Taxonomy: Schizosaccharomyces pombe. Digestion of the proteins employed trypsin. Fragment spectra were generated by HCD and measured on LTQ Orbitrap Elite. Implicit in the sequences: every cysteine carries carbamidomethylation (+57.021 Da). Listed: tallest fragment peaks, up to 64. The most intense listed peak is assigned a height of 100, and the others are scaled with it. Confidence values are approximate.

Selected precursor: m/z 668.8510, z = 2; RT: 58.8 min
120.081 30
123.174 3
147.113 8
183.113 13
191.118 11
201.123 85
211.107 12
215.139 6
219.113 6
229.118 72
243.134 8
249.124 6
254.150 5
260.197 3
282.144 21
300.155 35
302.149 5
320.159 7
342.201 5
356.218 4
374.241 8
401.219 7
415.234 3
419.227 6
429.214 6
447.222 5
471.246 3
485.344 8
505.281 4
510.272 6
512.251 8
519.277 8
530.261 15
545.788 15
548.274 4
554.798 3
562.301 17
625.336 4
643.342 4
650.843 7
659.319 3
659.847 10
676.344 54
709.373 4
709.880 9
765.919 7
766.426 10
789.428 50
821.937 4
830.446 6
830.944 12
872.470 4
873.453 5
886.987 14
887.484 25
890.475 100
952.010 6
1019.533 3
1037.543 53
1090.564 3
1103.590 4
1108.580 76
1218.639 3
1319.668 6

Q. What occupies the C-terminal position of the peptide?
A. That is lysine (K).

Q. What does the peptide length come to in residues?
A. 12 residues in total.

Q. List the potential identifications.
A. EVAFTINGMNLK (0.99)

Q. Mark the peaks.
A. F immonium at 120.081, y1 at 147.113, internal AF-28 at 191.118, a2 at 201.123, b2-18 at 211.107, internal TI at 215.139, internal AF at 219.113, b2 at 229.118, internal FT at 249.124, y2 at 260.197, b3-18 at 282.144, b3 at 300.155, internal AFT-18 at 302.149, internal AFT at 320.159, y3 at 374.241, a4 at 419.227, b4-18 at 429.214, b4 at 447.222, y4 at 505.281, y9-18^2+ at 510.272, y9^2+ at 519.277, b5-18 at 530.261, y10-18^2+ at 545.788, b5 at 548.274, y10^2+ at 554.798, y5 at 562.301, b6-18 at 643.342, y6-17 at 659.319, p-18^2+ at 659.847, y6 at 676.344, y7 at 789.428, y8-18 at 872.470, y8-17 at 873.453, y8 at 890.475, y9-18 at 1019.533, y9 at 1037.543, y10-18 at 1090.564, y10 at 1108.580
Probably co-isolated: VEIELVTNSSESLDPIKK/3 at m/z 667.70, with b3 at 342.201, b4 at 471.246, y4 at 485.344, y10 at 1103.590